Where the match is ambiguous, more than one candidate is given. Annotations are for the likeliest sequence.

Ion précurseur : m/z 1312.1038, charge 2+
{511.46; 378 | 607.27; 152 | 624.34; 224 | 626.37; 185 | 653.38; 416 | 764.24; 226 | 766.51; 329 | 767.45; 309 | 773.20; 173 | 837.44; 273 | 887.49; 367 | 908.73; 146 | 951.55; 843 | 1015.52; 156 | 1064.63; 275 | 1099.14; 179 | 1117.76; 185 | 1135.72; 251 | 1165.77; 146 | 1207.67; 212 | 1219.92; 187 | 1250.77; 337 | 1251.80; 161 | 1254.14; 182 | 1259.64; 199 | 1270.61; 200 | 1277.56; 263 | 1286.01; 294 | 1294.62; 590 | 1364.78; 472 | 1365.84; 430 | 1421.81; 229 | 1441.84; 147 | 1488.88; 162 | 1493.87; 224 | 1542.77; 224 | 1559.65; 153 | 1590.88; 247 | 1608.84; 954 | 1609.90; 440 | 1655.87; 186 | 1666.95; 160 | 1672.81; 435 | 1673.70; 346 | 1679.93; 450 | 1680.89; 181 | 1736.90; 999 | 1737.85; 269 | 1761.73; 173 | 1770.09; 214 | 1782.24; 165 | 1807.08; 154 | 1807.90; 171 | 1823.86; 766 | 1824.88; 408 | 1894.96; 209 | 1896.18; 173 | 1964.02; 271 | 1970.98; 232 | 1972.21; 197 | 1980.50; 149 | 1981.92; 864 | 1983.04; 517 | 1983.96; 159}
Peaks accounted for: 653.38 is y5, 766.51 is y6, 837.44 is y7, 951.55 is y8, 1064.63 is y9, 1135.72 is y10, 1250.77 is y11, 1364.78 is y12, 1493.87 is y13, 1608.84 is y14, 1679.93 is y15, 1736.90 is y16, 1823.86 is y17, 1894.96 is y18, 1981.92 is y19, 1219.92 is y23²⁺, 887.49 is b9, 1015.52 is b11, 1259.64 is b13, 1488.88 is b15, 1559.65 is b16, 1672.81 is b17, 1970.98 is b20, 1590.88 is y14-H2O, 1964.02 is y19-H2O, 624.34 is b6-H2O, 1542.77 is b16-NH3, 1655.87 is b17-NH3, 1251.80 is y11 isotope, 1365.84 is y12 isotope, 1609.90 is y14 isotope, 1673.70 is b17 isotope, 1680.89 is y15 isotope, 1737.85 is y16 isotope, 1824.88 is y17 isotope, 1983.04 is y19 isotope
Peptide call: [Carbamidomethyl]-GAEITISASGADENDALNALEETM[Oxidation]K
Certainty: doubtful
Not ruled out: GAE[Carbamidomethyl]ITISASGADENDALNALEETM[Oxidation]K - doubtful
Localization is not certain.
Neutral mass: 2622.193 Da

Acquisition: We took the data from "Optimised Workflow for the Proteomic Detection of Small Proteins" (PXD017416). Sample species: Bacillus subtilis subsp. subtilis str. 168. Sample conditions: strain: 168 trp+; material: cells (intracellular proteins); extract: Lys-C digest; method: LTQ Orbitrap Elite, CID. MS2 fragmentation method: CID. The fragment scans are low resolution (about ±0.5 m/z).